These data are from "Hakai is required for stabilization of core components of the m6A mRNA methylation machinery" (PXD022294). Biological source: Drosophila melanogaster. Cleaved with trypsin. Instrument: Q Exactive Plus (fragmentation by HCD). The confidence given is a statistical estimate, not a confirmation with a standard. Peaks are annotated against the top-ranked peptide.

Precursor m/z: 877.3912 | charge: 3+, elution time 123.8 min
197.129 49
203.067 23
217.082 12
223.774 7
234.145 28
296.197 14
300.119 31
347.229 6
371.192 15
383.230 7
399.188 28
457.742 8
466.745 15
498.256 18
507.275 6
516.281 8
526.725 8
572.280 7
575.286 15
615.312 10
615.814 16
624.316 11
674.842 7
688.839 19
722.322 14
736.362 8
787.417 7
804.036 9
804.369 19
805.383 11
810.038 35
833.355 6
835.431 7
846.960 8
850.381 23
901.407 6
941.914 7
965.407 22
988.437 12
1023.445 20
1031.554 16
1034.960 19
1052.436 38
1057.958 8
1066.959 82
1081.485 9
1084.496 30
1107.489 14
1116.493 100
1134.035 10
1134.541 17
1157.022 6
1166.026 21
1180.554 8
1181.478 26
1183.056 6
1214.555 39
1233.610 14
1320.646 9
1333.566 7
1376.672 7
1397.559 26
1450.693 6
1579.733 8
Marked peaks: 234.145: y2, 347.229: y3, 575.286: y4, 722.322: y5, 850.381: y6, 965.407: y7, 1052.436: y8, 526.725: y8^2+, 1181.478: y9, 1397.559: y11, 941.914: y15^2+, 1023.445: y16^2+, 1066.959: y17^2+, 1116.493: y18^2+, 1166.026: y19^2+, 1214.555: y20^2+, 810.038: y20^3+, 203.067: b2, 300.119: b3, 399.188: b4, 498.256: b5, 1134.541: b10, 1233.610: b11, 1320.646: b12, 833.355: y6-17, 901.407: y7-64, 988.437: y8-64, 1333.566: y11-64, 1034.960: y17-64^2+, 1057.958: y17-18^2+, 1084.496: y18-64^2+, 1107.489: y18-18^2+, 1134.035: y19-64^2+, 1157.022: y19-18^2+, 371.192: a4, 197.129: int PV, 217.082: int SE, 296.197: int PVV, 383.230: int PVVS
Peptide matches: {"SDPVVSYRETVSEESDQM[Oxidation]C[Nethylmaleimide]LSK": "high, 99%"}
Modifications: oxidation on M18 and N-ethylmaleimide on C19; Calculated mass: 2629.1524 Da; Intensity explained: 78%; Neutral mass: 2629.152 Da; Stretches of unproven order: S1-D2, R8-T10, S21-K22